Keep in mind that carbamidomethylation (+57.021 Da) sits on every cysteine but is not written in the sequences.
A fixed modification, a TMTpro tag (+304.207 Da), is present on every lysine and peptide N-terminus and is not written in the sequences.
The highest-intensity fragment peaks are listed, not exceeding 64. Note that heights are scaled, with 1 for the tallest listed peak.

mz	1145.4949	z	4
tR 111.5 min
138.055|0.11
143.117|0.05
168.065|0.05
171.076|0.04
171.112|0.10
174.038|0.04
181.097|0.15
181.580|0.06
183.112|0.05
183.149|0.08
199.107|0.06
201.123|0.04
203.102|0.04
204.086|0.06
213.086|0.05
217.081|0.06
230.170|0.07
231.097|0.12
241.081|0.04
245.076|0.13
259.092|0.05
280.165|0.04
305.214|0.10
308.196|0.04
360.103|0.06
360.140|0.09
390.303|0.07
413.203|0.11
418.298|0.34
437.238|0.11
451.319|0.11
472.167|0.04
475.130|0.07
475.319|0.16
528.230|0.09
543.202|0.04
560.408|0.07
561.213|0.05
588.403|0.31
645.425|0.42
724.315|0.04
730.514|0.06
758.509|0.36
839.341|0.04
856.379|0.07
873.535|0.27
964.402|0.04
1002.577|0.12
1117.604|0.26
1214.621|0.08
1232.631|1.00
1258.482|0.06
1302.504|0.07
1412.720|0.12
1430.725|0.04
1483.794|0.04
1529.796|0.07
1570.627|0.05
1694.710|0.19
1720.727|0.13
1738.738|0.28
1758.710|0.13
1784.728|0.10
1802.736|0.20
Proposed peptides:
1. LGLGIDEDDPTVDDTSAAVTEEM[Oxidation]PPLEGDDDTS[Phospho]RMEEVD (prob. 0.40)
2. LGLGIDEDDPTVDDTSAAVTEEM[Oxidation]PPLEGDDDT[Phospho]SRMEEVD (prob. 0.20)
3. LGLGIDEDDPTVDDT[Phospho]SAAVTEEMPPLEGDDDTSRM[Oxidation]EEVD (prob. 0.20)
4. anything else (prob. 0.20)
Same sequence; the site is what is uncertain.
Observed mass: 4577.950 Da
Marked peaks, assuming the first:
internal-GL-CO	143.12
internal-GL	171.11
internal-PT-H2O	181.10
internal-TV-H2O	183.11
internal-PT	199.11
internal-TV	201.12
internal-TE-CO	203.10
internal-DP	213.09
internal-DT	217.08
internal-TE	231.10
internal-EE-H2O	241.08
internal-DE	245.08
internal-EE	259.09
intact tag	305.21
internal-PPL	308.20
internal-DED	360.10
internal-TEE	360.14
a1	390.30
internal-DPTV	413.20
b1	418.30
internal-PPLE	437.24
internal-DEDD	475.13
b2	475.32
internal-PTVDD	528.23
a3	560.41
b3	588.40
b4	645.43
a5	730.51
b5	758.51
b6	873.54
b7	1002.58
b8	1117.60
b9-H2O	1214.62
b9	1232.63
b11-H2O	1412.72
b11	1430.73
b12	1529.80

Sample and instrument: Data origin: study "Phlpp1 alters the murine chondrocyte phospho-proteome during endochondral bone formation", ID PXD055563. In terms of species, the sample is from Mus musculus. Cell lysis in SDS/TEAB, S-trap trypsin digestion, TMTpro labelling, basic pH fractionation into 12 concatenated fractions; part analysed as total proteome, rest Fe-NTA phosphopeptide enriched; nanoLC C18 120 min gradient, Orbitrap Eclipse DDA. Conditions of this sample: material: chondrocytes; extract: phosphopeptide enriched (Fe-NTA); fraction: 07. Digestion of the proteins employed trypsin.